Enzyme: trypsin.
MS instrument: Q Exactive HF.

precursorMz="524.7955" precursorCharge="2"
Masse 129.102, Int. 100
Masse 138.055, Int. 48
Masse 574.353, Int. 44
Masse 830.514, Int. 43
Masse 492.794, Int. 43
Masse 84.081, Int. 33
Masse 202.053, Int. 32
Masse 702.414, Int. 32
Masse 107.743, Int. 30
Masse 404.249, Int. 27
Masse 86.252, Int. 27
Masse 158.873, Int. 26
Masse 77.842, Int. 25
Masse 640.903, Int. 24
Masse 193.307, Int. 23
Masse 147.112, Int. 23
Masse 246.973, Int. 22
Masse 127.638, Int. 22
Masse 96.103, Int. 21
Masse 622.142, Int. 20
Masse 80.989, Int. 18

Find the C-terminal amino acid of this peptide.
Lysine, symbol K.

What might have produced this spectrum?
AM(ox)KQVAGSLK (near certain, 99%)

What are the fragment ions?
{"y1": 147.11, "y4": 404.25, "y6": 574.35, "y7": 702.41, "y8": 830.51, "y1-H2O": 129.10, "parent-CH4SO^2+": 492.79, "K-NH3 immonium": 84.08}

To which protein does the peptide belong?
ATP synthase subunit alpha (ASPBRDRAFT_43049, A0A1L9UJ47), residues 339 to 348.

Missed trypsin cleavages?
The enzyme failed to cut after K3, giving a count of 1.